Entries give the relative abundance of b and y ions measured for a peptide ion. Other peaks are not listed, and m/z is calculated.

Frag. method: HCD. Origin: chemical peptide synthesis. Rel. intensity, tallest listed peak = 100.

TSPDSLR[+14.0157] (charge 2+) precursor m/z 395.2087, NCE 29
mass=189.09, height=19 <b2>; mass=189.13, height=7 <y1>; mass=301.17, height=100 <y5 2+>; mass=302.22, height=2 <y2>; mass=344.68, height=4 <y6 2+>; mass=389.25, height=36 <y3>; mass=504.28, height=52 <y4>; mass=601.33, height=84 <y5>
mass=688.36, height=4 <y6>

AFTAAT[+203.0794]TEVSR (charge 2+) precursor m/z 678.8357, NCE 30
mass=175.12, height=28 <y1>; mass=219.11, height=100 <b2>; mass=262.15, height=25 <y2>; mass=320.16, height=60 <b3>; mass=361.22, height=42 <y3>; mass=391.20, height=17 <b4>; mass=462.23, height=18 <b5>; mass=490.26, height=31 <y4>
mass=591.31, height=71 <y5>; mass=895.44, height=28 <y6>; mass=966.47, height=45 <y7>; mass=1037.51, height=36 <y8>; mass=1138.56, height=44 <y9>

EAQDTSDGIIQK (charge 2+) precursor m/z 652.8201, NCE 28
mass=147.11, height=28 <y1>; mass=201.09, height=11 <b2>; mass=275.17, height=48 <y2>; mass=329.15, height=12 <b3>; mass=388.26, height=62 <y3>; mass=431.24, height=2 <y8 2+>; mass=444.17, height=5 <b4>; mass=501.34, height=7 <y4>
mass=545.22, height=4 <b5>; mass=552.78, height=13 <y10 2+>; mass=558.36, height=49 <y5>; mass=588.30, height=3 <y11 2+>; mass=673.39, height=39 <y6>; mass=760.42, height=90 <y7>; mass=804.30, height=2 <b8>; mass=861.47, height=65 <y8>
mass=917.38, height=4 <b9>; mass=976.49, height=100 <y9>; mass=1104.55, height=15 <y10>; mass=1175.59, height=2 <y11>

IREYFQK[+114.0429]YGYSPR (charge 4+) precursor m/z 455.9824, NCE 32
mass=136.59, height=5 <y2 2+>; mass=175.12, height=26 <y1>; mass=180.11, height=5 <y3 2+>; mass=261.64, height=2 <y4 2+>; mass=270.19, height=10 <b2>; mass=272.17, height=63 <y2>; mass=355.19, height=5 <b5 2+>; mass=359.20, height=82 <y3>
mass=371.68, height=2 <y6 2+>; mass=399.24, height=32 <b3>; mass=419.22, height=3 <b6 2+>; mass=492.75, height=15 <y7 2+>; mass=522.27, height=34 <y4>; mass=540.29, height=5 <b7 2+>; mass=556.78, height=2 <y8 2+>; mass=562.30, height=95 <b4>
mass=579.29, height=100 <y5>; mass=621.82, height=1 <b8 2+>; mass=630.31, height=2 <y9 2+>; mass=650.33, height=2 <b9 2+>; mass=709.37, height=38 <b5>; mass=742.35, height=58 <y6>; mass=837.43, height=29 <b6>; mass=984.49, height=4 <y7>
mass=1079.56, height=1 <b7>